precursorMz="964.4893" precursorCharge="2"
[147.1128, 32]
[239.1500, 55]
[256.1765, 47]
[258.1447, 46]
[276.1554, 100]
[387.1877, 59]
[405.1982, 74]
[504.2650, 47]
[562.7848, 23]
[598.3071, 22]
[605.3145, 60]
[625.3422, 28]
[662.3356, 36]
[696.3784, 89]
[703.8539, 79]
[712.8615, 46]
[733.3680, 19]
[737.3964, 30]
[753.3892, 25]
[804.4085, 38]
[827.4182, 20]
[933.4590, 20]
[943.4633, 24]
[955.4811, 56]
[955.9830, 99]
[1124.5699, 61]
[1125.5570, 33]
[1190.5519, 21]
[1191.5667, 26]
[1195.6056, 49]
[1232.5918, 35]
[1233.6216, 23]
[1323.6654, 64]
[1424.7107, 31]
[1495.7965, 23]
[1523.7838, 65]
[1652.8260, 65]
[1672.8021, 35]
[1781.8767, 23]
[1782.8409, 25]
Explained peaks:
147.1128	y1+
239.1500	b2-NH3+
256.1765	b2+
258.1447	y2-H2O+
276.1554	y2+
387.1877	y3-H2O+
405.1982	y3+
504.2650	y4+
562.7848	b11++
598.3071	b12++
605.3145	y5+
625.3422	b6+
662.3356	b13++
696.3784	b7+
703.8539	b14-H2O++
712.8615	b14++
733.3680	y6+
753.3892	b15-H2O++
804.4085	y7+
933.4590	y8+
955.4811	prec-H2O++
955.9830	prec-NH3++
1124.5699	b11+
1195.6056	b12+
1232.5918	y11+
1323.6654	b13+
1424.7107	b14+
1523.7838	b15+
1652.8260	b16+
1672.8021	y16+
1781.8767	b17+
Proposed peptides: {"VRPSGQAPTTEAQTVEEK": 0.99}
Molecular formula: C80H134N24O31
Precursor mass error: -0.3 ppm
Bond coverage: 11 of 17
Measured neutral mass: 1926.964 Da

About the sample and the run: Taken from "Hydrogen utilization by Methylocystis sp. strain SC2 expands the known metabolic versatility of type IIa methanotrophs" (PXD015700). Taxon: Methylocystis hydrogenophila. Cell pellets lysed by sonication in 2% sodium deoxycholate with TCEP at 95 °C, alkylated with iodoacetamide, digested with LysC and trypsin, SDC removed with TFA, C18 desalted; label-free LC-MS/MS on Q Exactive. Conditions of this sample: strain: SC2; material: cells. Proteins were cut into peptides with trypsin. Which instrument? Q Exactive.